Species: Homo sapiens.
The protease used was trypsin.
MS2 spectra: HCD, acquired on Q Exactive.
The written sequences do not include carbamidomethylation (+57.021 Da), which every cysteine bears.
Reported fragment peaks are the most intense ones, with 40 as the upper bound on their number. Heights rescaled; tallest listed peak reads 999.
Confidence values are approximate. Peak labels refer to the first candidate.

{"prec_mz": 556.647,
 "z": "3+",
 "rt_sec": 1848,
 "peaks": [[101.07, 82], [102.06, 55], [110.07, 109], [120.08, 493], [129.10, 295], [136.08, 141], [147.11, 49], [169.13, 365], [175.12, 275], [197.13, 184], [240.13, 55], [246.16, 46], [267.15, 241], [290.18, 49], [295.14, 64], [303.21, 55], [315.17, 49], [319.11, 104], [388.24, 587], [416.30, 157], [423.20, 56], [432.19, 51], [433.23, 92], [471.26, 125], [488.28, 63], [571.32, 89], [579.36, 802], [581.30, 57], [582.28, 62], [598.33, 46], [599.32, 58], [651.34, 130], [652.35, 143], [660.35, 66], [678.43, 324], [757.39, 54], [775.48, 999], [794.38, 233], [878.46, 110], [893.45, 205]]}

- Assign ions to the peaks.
  y6 at 775.48, y4 at 579.36, y6^2 at 388.24, imm F at 120.08, internal-VP-CO at 169.13, y5 at 678.43, y1 at 175.12, a2 at 267.15, b7 at 794.38, b8 at 893.45, internal-VP at 197.13, y3 at 416.30, imm Y at 136.08, imm Q at 101.07, b2 at 295.14, b3 at 423.20, y2 at 303.21, y4^2 at 290.18, internal-KAD at 315.17

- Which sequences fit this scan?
  FFQKADGVPVYLKR - secure

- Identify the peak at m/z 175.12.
  The signal at m/z 175.12 corresponds to y1, namely the last residue (R), charge 1+.

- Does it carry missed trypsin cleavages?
  2 found, after K4 and K13.

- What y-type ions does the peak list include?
  y1, y2, y3, y4, y5 and y6.